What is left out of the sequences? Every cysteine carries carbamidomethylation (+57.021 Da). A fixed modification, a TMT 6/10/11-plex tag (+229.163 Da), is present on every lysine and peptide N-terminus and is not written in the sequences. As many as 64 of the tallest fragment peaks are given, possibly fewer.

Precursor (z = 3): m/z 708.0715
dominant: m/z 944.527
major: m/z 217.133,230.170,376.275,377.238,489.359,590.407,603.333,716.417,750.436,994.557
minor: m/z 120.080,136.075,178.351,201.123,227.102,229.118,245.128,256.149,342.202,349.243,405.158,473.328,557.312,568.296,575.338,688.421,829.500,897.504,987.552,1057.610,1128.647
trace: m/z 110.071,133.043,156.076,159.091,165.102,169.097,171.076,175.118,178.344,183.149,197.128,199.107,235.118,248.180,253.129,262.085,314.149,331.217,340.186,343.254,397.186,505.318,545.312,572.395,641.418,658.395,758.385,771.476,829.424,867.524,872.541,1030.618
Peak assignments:
120.080  immonium F
133.043  immonium C(cam)
169.097  internal AP
199.107  internal PE-CO
201.123  internal LD-CO
217.133  internal PF-CO
227.102  internal PE
229.118  internal LD
230.170  whole tag
245.128  internal PF
262.085  internal CT
340.186  internal PEI
342.202  internal ILD
349.243  a1
376.275  y1
377.238  b1
405.158  internal PFC
489.359  y2
568.296  internal PEILD
572.395  y3-H2O
575.338  a3
590.407  y3
603.333  b3
688.421  a4
716.417  b4
750.436  y4
829.500  b5
897.504  y5
944.527  b6
994.557  y6
1057.610  b7
1128.647  b8
Proposed sequence: FPEILDLAPFCTLK (confident)
Calculated monoisotopic mass: 2121.1950 Da
Precursor error: -1.1 ppm
Bonds covered: 12 of 13
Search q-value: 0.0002
Order taken from the database: P2-E3

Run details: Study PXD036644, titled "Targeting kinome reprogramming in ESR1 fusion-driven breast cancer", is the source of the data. Species in the dataset: Homo sapiens and Mus musculus. Proteolysis: trypsin. Instrument used: LTQ Orbitrap. Fragmentation used: HCD.